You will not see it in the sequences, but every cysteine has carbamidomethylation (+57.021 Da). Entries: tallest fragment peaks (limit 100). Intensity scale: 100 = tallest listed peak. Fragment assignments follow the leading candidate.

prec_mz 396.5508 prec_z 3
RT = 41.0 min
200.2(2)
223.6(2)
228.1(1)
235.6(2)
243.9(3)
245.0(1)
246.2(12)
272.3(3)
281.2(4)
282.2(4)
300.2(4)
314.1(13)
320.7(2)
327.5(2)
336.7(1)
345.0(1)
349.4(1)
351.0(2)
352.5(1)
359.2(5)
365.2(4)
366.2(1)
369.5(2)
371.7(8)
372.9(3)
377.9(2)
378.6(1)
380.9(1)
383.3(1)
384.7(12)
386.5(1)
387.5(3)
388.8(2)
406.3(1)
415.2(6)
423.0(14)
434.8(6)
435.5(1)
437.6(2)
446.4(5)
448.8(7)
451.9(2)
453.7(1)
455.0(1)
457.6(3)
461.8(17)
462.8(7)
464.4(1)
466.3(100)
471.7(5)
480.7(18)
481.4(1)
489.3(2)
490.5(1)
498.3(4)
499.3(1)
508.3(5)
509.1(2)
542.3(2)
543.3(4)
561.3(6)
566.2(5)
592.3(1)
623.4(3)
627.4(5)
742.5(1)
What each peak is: none made
Top candidate: unidentified
Measured neutral mass: 1186.631 Da

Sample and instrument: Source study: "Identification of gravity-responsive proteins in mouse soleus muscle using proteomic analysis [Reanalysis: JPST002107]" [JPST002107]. The material is from Mus musculus. Conditions of this sample: strain: C57BL/6J; material: soleus muscle; treatment: hypergravity. The sample was digested using trypsin. Instrument | LTQ Orbitrap Elite. Fragment tolerance: 0.5 m/z.